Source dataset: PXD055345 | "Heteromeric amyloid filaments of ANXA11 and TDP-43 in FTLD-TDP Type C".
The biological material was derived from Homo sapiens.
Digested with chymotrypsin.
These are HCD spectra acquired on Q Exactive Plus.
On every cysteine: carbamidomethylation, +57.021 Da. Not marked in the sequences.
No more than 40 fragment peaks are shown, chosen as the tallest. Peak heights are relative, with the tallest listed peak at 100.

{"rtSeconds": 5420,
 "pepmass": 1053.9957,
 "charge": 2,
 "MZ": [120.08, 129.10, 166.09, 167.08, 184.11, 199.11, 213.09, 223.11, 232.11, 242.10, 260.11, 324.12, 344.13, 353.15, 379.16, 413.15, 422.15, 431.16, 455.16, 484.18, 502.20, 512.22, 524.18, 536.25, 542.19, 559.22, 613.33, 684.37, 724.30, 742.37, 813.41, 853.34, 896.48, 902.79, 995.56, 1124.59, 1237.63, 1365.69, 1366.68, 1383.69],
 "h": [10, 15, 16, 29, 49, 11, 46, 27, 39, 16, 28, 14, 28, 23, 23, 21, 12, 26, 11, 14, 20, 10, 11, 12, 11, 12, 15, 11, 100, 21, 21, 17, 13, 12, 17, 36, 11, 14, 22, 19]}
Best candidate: QMPTIAKDGNVVEPDMSAGF (90%)
Calculated mass: 2105.9762 Da
Backbone bonds with an ion: 6 of 19
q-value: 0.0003
Measured neutral mass: 2105.977 Da
Peak labels: 724.30 y7, 232.11 a2, 344.13 int PDM, 260.11 b2, 223.11 y2, 431.16 int PDMS, 1366.68 b13-NH3, 502.20 int PDMSA, 1383.69 b13, 853.34 y8, 242.10 b2-H2O, 166.09 y1, 1365.69 b13-H2O, 559.22 int PDMSAG, 1237.63 b12-NH3, 120.08 imm(F), 512.22 y5